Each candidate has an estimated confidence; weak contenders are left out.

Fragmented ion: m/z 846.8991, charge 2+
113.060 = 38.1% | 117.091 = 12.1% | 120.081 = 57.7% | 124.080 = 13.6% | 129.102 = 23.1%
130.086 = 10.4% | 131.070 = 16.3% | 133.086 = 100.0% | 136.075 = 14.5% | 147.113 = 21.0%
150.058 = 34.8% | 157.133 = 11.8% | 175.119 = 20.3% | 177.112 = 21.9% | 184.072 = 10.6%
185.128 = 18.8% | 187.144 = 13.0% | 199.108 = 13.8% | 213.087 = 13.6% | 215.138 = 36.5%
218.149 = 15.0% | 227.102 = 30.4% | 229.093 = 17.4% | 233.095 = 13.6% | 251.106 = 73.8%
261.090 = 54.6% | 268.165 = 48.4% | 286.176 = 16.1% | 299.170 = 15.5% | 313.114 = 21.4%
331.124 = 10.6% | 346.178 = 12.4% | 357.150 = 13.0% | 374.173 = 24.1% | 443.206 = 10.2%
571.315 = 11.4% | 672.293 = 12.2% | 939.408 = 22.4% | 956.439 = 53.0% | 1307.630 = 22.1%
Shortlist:
1. NNQSDIVNAIMELTM, probability 90%
Calculated monoisotopic mass: 1691.7859 Da
Mass error: -1.3 ppm
Intensity explained: 32%
Bond coverage: 6 of 14
Observed mass: 1691.784 Da
Residues whose order the peaks leave open: S4-I6, V7-A9, I10-L13
Explained peaks: y1 (150.058) | y2 (251.106) | b2 (229.093) | b3 (357.150) | b6 (672.293) | b9 (956.439) | y2-H2O (233.095) | y3-H2O (346.178) | b9-NH3 (939.408) | int. NAI (299.170) | int. QSD-H2O (313.114) | int. QSD (331.124) | int. IME (374.173)

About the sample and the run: The study covers Spodoptera frugiperda and Trichoplusia ni. Digestion of the proteins employed trypsin. Fragments with a clear isotope pattern were recalculated as singly charged ions.